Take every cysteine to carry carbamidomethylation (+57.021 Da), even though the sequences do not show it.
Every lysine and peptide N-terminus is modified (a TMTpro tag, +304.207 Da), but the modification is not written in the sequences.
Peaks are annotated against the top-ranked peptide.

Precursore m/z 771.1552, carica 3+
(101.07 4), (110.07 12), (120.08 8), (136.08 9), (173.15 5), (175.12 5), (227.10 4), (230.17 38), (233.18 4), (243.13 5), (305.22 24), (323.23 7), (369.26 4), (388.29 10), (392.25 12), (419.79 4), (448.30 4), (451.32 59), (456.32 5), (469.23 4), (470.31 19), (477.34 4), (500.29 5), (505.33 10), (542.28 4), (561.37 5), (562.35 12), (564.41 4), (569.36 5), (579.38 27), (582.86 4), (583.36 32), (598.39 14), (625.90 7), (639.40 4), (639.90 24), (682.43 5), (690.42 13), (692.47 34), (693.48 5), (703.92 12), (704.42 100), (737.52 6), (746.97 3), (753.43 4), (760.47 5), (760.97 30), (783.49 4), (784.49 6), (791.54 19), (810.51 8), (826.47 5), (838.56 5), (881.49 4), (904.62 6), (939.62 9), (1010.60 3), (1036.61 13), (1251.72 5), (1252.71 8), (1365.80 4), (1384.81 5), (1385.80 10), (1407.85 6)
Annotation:
- 704.42: b7^2+
- 451.32: y1
- 692.47: y3
- 583.36: b5^2+
- 760.97: b8^2+
- 579.38: y2
- 639.90: b6^2+
- 305.22: whole tag
- 791.54: y4
- 470.31: b3^2+
- 562.35: y2-NH3
- 939.62: b3
- 810.51: b9^2+
- 904.62: y5
- 737.52: b1
- 1407.85: b7
- 561.37: y2-H2O
- 243.13: int(EL)
- 369.26: b1^2+
- 469.23: int(PELE)
- 101.07: imm. Q
- 419.79: b2^2+
- 227.10: int(PE)
ID: KTTPELEIVLQK (99%)
Mods: only the fixed ones; Monoisotopic mass: 2310.4344 Da; Precursor error: +4.0 ppm; Intensity explained: 60%; Cleavages seen: 10 of 11; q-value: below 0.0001; Source protein: Elongator complex protein 1 (Elp1, Q7TT37); Position in protein: 847-858; Protein's organism: Mus musculus

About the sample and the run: Organism of origin: Mus musculus. Sample conditions: material: medial prefrontal cortex. The peptides come from proteins digested with trypsin. Instrument used: Orbitrap Fusion Lumos.